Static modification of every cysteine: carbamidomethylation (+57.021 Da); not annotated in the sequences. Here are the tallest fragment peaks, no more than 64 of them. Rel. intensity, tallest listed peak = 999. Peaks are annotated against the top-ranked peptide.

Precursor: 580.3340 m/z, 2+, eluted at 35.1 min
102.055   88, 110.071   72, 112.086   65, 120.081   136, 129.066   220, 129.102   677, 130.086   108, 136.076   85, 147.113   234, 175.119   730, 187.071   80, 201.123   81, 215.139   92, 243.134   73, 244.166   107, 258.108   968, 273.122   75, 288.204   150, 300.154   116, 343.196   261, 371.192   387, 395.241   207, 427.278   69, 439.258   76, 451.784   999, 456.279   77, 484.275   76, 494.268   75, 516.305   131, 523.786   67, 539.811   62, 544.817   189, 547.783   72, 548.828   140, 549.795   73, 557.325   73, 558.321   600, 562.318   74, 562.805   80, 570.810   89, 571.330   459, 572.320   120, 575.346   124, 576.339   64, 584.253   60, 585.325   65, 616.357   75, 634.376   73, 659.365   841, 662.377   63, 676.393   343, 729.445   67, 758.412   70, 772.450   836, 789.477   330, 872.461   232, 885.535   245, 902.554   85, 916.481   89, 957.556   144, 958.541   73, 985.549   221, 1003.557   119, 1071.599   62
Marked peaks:
175.119	y1
288.204	y2
575.346	y4
676.393	y5
789.477	y6
395.241	y6^2
902.554	y7
451.784	y7^2
516.305	y8^2
544.817	y9^2
129.066	b2
258.108	b3
371.192	b4
484.275	b5
585.325	b6
872.461	b8
985.549	b9
427.278	y3-NH3
558.321	y4-NH3
659.365	y5-NH3
772.450	y6-NH3
885.535	y7-NH3
1071.599	y9-NH3
343.196	a4
456.279	a5
957.556	a9
571.330	precursor-H2O^2
187.071	GE internal
215.139	LT internal
243.134	EI internal
300.154	GEI internal
102.055	imm. E
112.086	imm. R-NH3
Likeliest peptide: AGEILTMRLR
Probability: 99%
Intensity explained: 74%; Bond coverage: 8 of 9; Precursor neutral mass: 1158.653 Da; Order taken from the database: M7-R8

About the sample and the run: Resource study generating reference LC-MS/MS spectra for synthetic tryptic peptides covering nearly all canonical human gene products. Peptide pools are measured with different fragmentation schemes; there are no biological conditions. Sample details: run type: standard. Which fragmentation method? HCD. Origin: chemical peptide synthesis.